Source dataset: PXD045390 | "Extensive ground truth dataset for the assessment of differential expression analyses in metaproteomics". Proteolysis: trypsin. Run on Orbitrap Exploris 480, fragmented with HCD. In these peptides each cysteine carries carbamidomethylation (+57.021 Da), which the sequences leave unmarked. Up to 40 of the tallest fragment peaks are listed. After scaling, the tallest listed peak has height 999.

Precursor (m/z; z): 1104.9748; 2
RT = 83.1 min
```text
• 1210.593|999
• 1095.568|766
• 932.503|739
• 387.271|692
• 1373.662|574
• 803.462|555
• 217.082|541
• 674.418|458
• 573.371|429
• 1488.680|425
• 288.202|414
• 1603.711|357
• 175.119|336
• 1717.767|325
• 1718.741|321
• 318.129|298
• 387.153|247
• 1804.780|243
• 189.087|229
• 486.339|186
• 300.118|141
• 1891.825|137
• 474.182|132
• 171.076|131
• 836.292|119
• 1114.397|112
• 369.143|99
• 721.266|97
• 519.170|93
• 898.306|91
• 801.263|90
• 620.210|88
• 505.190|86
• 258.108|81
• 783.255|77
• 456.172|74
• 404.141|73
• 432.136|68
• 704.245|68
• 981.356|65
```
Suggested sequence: SETSSNDDYDYEETSVVLR, probability 0.99
PTMs: none | Formula: C91H137N23O41 | Calculated monoisotopic mass: 2207.9342 Da | Precursor mass error: +0.4 ppm | Intensity explained: 87% | Bonds covered: 17 of 18 | Observed mass: 2207.935 Da | Order not fixed by the main ion series: S1-E2
Fragment assignments: y10 1210.593, y9 1095.568, y8 932.503, y3 387.271, y11 1373.662, y7 803.462, b2 217.082, y6 674.418, y5 573.371, y12 1488.680, y2 288.202, y13 1603.711, y1 175.119, y14 1717.767, b3 318.129, b4-H2O 387.153, y15 1804.780, a2 189.087, y4 486.339, b3-H2O 300.118, y16 1891.825, b5-H2O 474.182, b8 836.292, b7 721.266, int(SSND) 404.141, int(SNDD) 432.136